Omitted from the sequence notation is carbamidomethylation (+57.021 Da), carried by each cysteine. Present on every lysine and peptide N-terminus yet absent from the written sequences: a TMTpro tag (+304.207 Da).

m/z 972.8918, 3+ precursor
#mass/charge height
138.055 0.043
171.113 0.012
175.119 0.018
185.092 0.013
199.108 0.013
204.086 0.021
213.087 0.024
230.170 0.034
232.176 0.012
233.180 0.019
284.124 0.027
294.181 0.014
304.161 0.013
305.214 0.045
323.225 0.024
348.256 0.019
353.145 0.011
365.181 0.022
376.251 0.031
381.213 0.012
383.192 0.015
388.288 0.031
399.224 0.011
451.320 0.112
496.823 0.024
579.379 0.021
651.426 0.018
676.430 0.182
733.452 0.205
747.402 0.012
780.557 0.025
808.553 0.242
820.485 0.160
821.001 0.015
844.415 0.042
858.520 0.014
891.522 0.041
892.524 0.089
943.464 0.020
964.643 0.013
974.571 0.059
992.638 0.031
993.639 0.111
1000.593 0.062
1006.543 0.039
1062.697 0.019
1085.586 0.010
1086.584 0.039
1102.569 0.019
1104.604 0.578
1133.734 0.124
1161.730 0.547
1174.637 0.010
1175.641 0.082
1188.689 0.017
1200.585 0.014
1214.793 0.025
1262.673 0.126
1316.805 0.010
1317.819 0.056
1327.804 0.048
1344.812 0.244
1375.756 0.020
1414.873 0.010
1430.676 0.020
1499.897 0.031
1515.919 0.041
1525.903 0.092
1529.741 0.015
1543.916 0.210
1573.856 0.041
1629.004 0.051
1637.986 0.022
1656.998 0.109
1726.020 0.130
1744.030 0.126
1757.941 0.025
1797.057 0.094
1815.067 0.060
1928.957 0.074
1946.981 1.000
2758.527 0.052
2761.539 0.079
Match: AKPSPAPSPTISAPDASGPQK
Assignment confidence: 99%
Mods: only the fixed ones; Explained intensity: 25%; Cleavages seen: 12 of 20; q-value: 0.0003; Precursor neutral mass: 2915.654 Da; Residues the ladder does not order: P3-S4, P5-S8, P9-S12, A13-P14
Peak identities:
284.124,int(APD)
305.214,tag ion
348.256,a1
376.251,b1
383.192,int(PSPT)
399.224,int(SPTI)
451.320,y1
496.823,b4++
579.379,y2
676.430,y3
733.452,y4
780.557,a2
808.553,b2
820.485,y5
891.522,y6
964.643,a4
992.638,b4
1006.543,y7
1085.586,y8-H2O
1086.584,y8-NH3
1174.637,y9
1344.812,b8
1637.986,b11-H2O

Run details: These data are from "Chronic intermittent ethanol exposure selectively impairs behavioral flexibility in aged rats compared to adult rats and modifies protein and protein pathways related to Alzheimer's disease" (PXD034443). organism=Rattus norvegicus. Conditions of this sample: material: hippocampus; time: aged (70 weeks old at start); tmt mix: ethanol gavage and water gavage rats; fraction: 10. Digest: trypsin. Run on Q Exactive HF.